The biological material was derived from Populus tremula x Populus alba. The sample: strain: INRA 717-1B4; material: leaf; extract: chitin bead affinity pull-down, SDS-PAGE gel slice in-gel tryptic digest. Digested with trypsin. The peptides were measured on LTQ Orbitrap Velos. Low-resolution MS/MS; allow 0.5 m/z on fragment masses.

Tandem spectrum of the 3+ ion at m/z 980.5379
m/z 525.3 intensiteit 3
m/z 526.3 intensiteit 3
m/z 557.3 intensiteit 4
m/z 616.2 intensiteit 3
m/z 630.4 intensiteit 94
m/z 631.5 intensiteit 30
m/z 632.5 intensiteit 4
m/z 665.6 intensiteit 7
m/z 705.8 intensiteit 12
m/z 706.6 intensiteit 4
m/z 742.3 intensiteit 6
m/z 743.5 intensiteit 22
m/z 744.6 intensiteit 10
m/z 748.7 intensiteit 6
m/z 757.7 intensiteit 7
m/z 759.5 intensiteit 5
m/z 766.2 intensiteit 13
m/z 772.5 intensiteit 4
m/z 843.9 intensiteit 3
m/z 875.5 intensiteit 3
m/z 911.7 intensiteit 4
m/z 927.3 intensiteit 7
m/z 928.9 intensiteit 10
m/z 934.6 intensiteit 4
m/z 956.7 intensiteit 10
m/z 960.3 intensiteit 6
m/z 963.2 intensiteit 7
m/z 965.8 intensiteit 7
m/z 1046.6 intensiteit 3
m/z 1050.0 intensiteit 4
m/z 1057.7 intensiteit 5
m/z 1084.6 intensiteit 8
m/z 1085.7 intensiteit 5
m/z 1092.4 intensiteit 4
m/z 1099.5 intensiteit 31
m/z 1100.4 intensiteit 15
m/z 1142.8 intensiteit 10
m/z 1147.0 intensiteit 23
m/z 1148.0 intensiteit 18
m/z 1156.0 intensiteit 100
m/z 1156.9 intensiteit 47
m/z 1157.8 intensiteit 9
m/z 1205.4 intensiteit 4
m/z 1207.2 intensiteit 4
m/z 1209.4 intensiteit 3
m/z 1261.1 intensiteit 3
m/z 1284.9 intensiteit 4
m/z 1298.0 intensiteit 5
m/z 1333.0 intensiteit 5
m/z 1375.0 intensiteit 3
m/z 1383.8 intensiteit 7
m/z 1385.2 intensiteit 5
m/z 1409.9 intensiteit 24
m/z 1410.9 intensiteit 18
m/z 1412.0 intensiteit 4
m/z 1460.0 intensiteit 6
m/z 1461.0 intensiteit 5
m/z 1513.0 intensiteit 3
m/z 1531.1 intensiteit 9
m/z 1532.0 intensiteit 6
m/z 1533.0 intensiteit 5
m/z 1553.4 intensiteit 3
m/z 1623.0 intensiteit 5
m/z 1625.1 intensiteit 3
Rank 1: VFSGGKPVPFTAASLAPEVQNVIPSGLTR, highly likely
PTMs: none
Elemental formula: C134H215N35O39
Bonds covered: 8 of 28
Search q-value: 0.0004
What each peak is:
630.4  y6
631.5  y6 13C
705.8  y13^2
743.5  y7
744.6  y7 13C
766.2  b16^2
772.5  b8
928.9  b19^2
956.7  y9
1084.6  y10
1085.7  y10 13C
1099.5  b22^2
1147.0  b23-18^2
1156.0  b23^2
1333.0  b27^2
1409.9  y13
1410.9  y13 13C
1460.0  b15
1461.0  b15 13C
1513.0  b16-18
1531.1  b16
1532.0  b16 13C